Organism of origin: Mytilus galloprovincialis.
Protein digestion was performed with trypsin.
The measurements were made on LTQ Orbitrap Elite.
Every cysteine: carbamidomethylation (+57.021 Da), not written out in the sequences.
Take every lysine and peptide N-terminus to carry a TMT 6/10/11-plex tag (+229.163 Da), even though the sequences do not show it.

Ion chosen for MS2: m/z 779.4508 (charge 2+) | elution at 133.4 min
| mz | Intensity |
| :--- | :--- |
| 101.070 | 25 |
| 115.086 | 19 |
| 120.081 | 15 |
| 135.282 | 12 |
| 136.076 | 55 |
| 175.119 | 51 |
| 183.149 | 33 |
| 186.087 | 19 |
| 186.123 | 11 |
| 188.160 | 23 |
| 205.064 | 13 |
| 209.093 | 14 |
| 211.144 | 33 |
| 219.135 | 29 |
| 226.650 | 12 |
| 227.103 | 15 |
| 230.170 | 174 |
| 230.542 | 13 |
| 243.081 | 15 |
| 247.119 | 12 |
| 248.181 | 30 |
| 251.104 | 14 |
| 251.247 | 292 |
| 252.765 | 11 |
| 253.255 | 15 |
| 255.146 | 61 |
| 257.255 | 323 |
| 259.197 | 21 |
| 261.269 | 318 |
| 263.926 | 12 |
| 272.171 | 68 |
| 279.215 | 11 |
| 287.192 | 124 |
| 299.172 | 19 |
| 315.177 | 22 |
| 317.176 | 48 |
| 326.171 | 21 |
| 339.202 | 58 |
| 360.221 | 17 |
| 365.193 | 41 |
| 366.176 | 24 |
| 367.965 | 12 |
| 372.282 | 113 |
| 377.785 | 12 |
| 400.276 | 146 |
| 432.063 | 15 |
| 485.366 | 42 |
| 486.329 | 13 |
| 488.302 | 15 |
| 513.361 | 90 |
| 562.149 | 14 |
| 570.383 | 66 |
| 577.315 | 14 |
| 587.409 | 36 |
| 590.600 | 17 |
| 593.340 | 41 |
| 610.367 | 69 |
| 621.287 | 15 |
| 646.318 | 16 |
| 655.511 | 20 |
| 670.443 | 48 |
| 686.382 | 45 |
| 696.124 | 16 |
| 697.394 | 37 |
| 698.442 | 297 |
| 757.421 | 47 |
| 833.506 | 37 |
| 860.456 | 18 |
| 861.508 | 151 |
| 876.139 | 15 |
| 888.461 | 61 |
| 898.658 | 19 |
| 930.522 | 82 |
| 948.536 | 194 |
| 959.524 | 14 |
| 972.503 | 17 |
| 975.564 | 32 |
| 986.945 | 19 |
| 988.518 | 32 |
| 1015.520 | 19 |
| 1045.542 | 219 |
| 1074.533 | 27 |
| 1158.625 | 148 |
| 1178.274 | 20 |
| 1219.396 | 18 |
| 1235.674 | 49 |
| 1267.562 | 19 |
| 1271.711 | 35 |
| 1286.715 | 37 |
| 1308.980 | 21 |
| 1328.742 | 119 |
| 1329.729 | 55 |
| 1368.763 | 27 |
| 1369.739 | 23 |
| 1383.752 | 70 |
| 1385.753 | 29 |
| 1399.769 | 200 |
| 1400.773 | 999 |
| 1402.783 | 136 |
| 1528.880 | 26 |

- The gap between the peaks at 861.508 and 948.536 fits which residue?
  Gap: 87.028 | Match: serine (S) | Residue mass: 87.032

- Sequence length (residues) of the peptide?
  The peptide has 12 residues.

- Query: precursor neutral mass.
  The expression (m/z − 1.00728) × 2 evaluates to 1556.887 Da.

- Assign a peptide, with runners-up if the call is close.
  GLLGQYSPIQPR
Certainty: confident
Other possibilities: none

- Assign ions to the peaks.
  101.07	imm. Q
136.08	imm. Y
175.12	y1
230.17	intact tag
255.15	y2-NH3
259.20	a1
272.17	y2
287.19	b1
299.17	int LGQ
339.20	int PIQ
372.28	a2
400.28	b2
485.37	a3
513.36	b3
570.38	b4
593.34	y5-NH3
610.37	y5
670.44	a5
697.39	y6
698.44	b5
833.51	a6
860.46	y7
861.51	b6
930.52	b7-H2O
948.54	b7
988.52	y8
1045.54	y9
1158.63	y10
1271.71	y11

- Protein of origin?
  2-hydroxyacyl-CoA lyase 2 (MGAL_10B059971, A0A8B6GU83), residues 187 to 198.

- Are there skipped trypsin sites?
  Count: 0.

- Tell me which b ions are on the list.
  b1, b2, b3, b4, b5, b6 and b7.